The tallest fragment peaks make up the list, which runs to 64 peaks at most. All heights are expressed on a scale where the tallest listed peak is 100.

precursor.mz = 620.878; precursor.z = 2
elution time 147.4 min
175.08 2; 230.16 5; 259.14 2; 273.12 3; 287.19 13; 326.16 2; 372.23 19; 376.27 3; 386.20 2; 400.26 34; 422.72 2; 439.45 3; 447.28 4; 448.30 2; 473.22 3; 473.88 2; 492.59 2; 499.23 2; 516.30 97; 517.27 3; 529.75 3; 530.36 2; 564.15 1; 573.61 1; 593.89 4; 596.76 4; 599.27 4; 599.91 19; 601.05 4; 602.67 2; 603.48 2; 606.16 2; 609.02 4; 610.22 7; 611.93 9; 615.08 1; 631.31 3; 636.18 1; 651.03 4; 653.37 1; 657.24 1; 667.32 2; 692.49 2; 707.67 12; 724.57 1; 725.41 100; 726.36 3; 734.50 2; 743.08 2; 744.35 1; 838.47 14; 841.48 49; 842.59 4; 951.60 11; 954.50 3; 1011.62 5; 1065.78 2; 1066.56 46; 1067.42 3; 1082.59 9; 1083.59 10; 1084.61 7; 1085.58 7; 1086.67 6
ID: (+229.16)-GIPLDLLDR
ID confidence: 90%
Not ruled out: (+229.16)-GIPIDLLDR, 5%
Mass alone cannot separate the I and L versions.
PTMs: a TMT 6/10/11-plex tag on the N-terminus
Molecular formula: C53[13C]4H98N13[15N]O16
Theoretical neutral mass: 1239.7390 Da
Intensity explained: 72%
Cleavages seen: 7 of 8
Precursor neutral mass: 1239.741 Da
Order not shown by the fragments: P3-L4
Assignments (best match): y1 at 175.08, a1 at 259.14, y2-NH3 at 273.12, b1 at 287.19, a2 at 372.23, y3-NH3 at 386.20, b2 at 400.26, y4-NH3 at 499.23, y4 at 516.30, y4 isotope at 517.27, precursor-H2O^2 at 611.93, y5 at 631.31, b5 at 725.41, b6 at 838.47, y7 at 841.48, y7 isotope at 842.59, b7 at 951.60, y8 at 954.50, b8 at 1066.56, b8 isotope at 1067.42

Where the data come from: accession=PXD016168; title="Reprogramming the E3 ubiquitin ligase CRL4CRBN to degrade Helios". Species sampled: Homo sapiens. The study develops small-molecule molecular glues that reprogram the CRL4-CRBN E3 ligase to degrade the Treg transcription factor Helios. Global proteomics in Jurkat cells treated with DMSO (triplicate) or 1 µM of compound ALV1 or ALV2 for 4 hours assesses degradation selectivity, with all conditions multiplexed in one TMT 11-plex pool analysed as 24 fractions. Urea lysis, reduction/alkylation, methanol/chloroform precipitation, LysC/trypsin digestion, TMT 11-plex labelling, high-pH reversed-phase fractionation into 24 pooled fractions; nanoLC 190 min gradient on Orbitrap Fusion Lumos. Recorded for this sample: run type: fraction series; strain: Jurkat; material: cells; health: T-cell acute lymphoblastic leukemia cell line; time: 4 hours; tmt channels: vehicle (DMSO) x3, ALV1 1 µM, ALV2 1 µM; fraction: 5. Protease: trypsin. The instrument was Orbitrap Fusion Lumos, and the fragmentation method was CID. Fragments were measured at unit resolution, so match them within 0.5 m/z.